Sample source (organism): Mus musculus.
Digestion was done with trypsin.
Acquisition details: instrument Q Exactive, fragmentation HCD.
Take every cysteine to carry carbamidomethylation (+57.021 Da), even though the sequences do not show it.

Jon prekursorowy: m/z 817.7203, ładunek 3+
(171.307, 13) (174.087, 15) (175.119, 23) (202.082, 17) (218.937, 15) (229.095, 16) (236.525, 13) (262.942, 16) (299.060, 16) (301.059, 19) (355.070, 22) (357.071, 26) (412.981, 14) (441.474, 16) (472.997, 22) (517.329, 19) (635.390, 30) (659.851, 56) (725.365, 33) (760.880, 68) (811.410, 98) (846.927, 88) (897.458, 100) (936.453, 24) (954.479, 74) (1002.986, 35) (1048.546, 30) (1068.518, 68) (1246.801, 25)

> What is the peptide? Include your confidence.
NSNNNNTATAMGGRPGSGDLAYLR
Reliability: 99%

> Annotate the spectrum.
174.087 is a_2, 175.119 is y_1, 202.082 is b_2, 229.095 is int NN, 635.390 is y_5, 659.851 is y_13++, 725.365 is y_14++, 760.880 is y_15++, 811.410 is y_16++, 846.927 is y_17++, 897.458 is y_18++, 954.479 is y_19++, 1002.986 is y_20-NH3++, 1048.546 is y_10, 1068.518 is y_21++

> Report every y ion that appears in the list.
y1, y5, y10, y13, y14, y15, y16, y17, y18, y19 and y21.

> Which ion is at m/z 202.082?
Assignment for m/z 202.082: b_2, i.e. the first 2 residues (NS), charge 1+.

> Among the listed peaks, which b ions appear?
b2.

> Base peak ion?
That peak, m/z 897.458, is y_18++: the last 18 residues (TATAMGGRPGSGDLAYLR), charge 2+.